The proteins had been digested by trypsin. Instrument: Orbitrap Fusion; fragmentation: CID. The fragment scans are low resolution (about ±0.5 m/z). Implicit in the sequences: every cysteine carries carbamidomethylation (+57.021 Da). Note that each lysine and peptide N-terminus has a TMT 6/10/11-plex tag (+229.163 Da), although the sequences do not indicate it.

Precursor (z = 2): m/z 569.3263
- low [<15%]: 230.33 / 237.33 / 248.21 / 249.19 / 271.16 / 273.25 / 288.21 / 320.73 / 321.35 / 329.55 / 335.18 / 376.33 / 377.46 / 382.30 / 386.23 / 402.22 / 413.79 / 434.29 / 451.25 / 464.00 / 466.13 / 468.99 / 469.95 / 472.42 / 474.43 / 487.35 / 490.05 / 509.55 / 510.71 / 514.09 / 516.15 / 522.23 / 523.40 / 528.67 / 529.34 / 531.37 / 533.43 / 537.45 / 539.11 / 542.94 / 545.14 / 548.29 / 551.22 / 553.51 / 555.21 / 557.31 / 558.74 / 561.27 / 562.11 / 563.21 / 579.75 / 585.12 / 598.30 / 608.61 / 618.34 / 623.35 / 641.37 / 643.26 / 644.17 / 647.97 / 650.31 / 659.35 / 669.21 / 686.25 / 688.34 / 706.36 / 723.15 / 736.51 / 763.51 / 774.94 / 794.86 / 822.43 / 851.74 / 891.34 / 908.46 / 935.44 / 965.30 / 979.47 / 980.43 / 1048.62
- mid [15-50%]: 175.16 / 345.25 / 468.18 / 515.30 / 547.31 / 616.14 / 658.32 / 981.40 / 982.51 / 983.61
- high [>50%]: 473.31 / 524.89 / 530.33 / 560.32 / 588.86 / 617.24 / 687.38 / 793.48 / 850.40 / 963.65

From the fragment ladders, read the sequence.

Precursor (2+) at m/z 569.3263: neutral mass 1136.638 Da.

The y series is read from the C-terminus and starts from water plus a proton (19.018):
y1 175.16: +156.14 = R
y2 288.21: +113.05 = L/I
y3 451.25: +163.04 = Y
y4 522.23: +70.98 = A
y5 623.35: +101.12 = T
y6 736.51: +113.16 = L/I
y7 793.48: +56.97 = G
Final y -> MH+: 344.17 = D with the terminal +229.16

Reading the b ions from the N-terminus, with a proton (1.007) as the start:
b1 345.25: +344.24 = D with the terminal +229.16
b2 402.22: +56.97 = G
b3 515.30: +113.08 = L/I
b5 687.38: +172.08 = a gap that could be A + T, or D + G
b6 850.40: +163.02 = Y
b7 963.65: +113.25 = L/I
Remainder from the last b ion to MH+ minus water: 155.98 = R

The peptide DGLTAYLR is the match, with a theoretical mass of 1136.639 Da. Telling L from I takes more than these masses.

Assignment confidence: confident
Fragment matches: y(1) = 175.16, y(2)-NH3 = 271.16, y(2) = 288.21, b(1) = 345.25, b(2) = 402.22, y(3)-NH3 = 434.29, y(3) = 451.25, a(3) = 487.35, b(3) = 515.30, b(3) 13C = 516.15, y(4) = 522.23, y(4) 13C = 523.40, precursor-H2O++ = 560.32, b(4)-H2O = 598.30, y(5) = 623.35, b(5) = 687.38, b(5) 13C = 688.34, y(6) = 736.51, y(7) = 793.48, a(6) = 822.43, b(6) = 850.40, b(7) = 963.65